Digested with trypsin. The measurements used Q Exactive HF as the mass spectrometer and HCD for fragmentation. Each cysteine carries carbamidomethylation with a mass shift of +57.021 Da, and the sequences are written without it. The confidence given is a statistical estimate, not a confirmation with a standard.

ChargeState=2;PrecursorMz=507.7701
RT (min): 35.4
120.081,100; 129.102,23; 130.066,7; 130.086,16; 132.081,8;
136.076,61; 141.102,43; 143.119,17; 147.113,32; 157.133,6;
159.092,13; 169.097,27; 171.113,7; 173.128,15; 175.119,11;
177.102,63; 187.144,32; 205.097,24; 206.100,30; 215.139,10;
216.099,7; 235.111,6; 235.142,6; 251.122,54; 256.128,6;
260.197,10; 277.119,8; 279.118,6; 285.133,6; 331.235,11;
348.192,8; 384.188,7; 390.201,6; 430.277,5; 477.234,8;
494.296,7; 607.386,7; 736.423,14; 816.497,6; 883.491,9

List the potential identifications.
MFELYAIK
Chance of being right: 0.99

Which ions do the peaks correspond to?
immonium F = 120.08, y1-H2O = 129.10, y1-NH3 = 130.09, immonium Y = 136.08, y1 = 147.11, a2 = 251.12, y2 = 260.20, int. FE = 277.12, b2 = 279.12, y3 = 331.24, int. LYA = 348.19, int. FEL = 390.20, int. ELYA = 477.23, y4 = 494.30, y5 = 607.39, y6 = 736.42, y7 = 883.49

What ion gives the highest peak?
m/z 120.081 is due to immonium F, that is, the immonium ion of phenylalanine.

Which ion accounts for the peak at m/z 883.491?
m/z 883.491, ion y7, the last 7 residues (FELYAIK), charge 1+.

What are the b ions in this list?
b2.